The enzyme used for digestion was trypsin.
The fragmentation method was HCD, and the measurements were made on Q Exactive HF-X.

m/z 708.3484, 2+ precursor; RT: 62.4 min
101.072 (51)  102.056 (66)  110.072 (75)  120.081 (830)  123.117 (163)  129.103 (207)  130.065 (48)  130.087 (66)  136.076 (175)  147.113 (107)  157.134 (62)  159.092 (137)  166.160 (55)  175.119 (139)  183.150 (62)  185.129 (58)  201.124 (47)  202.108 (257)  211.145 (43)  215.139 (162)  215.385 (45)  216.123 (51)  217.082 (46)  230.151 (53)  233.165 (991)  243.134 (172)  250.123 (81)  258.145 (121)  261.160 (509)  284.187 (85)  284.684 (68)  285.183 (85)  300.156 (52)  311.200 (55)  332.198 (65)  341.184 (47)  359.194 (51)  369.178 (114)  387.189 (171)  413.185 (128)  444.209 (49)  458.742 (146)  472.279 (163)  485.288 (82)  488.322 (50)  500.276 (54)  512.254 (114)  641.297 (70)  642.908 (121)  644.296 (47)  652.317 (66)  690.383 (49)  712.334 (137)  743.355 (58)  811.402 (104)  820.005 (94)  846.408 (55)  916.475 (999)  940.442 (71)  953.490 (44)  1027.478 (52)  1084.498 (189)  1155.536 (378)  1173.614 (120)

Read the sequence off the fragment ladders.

The precursor has m/z 708.3484 and charge 2+, which gives a neutral mass of 1414.682 Da.

y ladder (C-terminus first), start = water + proton (19.018):
y1 147.113: +128.095 = K
y2 250.123: +103.010 = C
y3 413.185: +163.062 = Y
y4 512.254: +99.069 = V
y5 641.297: +129.043 = E
y6 712.334: +71.037 = A
y7 811.402: +99.068 = V
y8 940.442: +129.040 = E
y9 1027.478: +87.036 = S
y10 1084.498: +57.020 = G
y11 1155.536: +71.038 = A
MH+ exceeds the last y ion by 260.15, corresponding to a gap, perhaps F + L/I

The b ladder begins at 1.007 (a proton) and is read from the N-terminus:
b2 261.160: +260.153 = a gap, perhaps F + L/I
b3 332.198: +71.038 = A

That gives <gap 260.153>AGSEVAEVYCK; these steps do not settle the rest.

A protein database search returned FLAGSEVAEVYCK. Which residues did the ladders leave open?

260.153: FL, 260.152 by calculation
Whole peptide: calculated 1414.680 Da, measured 1414.682.

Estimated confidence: 0.99
Marked peaks:
y1	147.113
y2	250.123
y3	413.185
y4	512.254
y5	641.297
y6	712.334
y7	811.402
y8	940.442
y9	1027.478
y10	1084.498
y11	1155.536
b2	261.160
b3	332.198
y1-H2O	129.103
y1-NH3	130.087
a2	233.165
internal-LA-CO	157.134
internal-LA	185.129
internal-SE	217.082
internal-EVA	300.156
internal-SEVA	387.189
immonium E	102.056
immonium F	120.081
immonium Y	136.076